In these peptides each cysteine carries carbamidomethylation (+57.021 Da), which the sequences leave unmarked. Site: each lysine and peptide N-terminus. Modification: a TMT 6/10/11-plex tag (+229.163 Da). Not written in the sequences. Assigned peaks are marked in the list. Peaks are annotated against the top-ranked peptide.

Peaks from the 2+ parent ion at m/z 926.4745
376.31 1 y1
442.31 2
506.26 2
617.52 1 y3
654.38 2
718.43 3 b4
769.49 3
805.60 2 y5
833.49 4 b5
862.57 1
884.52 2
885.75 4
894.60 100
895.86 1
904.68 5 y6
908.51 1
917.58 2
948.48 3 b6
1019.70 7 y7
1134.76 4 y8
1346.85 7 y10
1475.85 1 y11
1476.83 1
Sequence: M(ox)EPDDDVSTLQK
How sure: near certain, 99%
Molecular formula: C72[13C]8H132N16[15N]2O29S; Calculated monoisotopic mass: 1850.9337 Da; Precursor error: +0.4 ppm; Bond coverage: 8 of 11; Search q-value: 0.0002; Source protein: Mitogen-activated protein kinase kinase kinase kinase 1 (MAP4K1, Q92918); Position in protein: 50-61; Organism: Homo sapiens; Precursor neutral mass: 1850.934 Da

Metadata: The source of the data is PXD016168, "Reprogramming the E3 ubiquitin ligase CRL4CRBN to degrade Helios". Source organism: Homo sapiens. Digestion was done with trypsin. Note that the data were acquired on Orbitrap Fusion Lumos with CID fragmentation. Fragment m/z values are accurate only to about 0.5.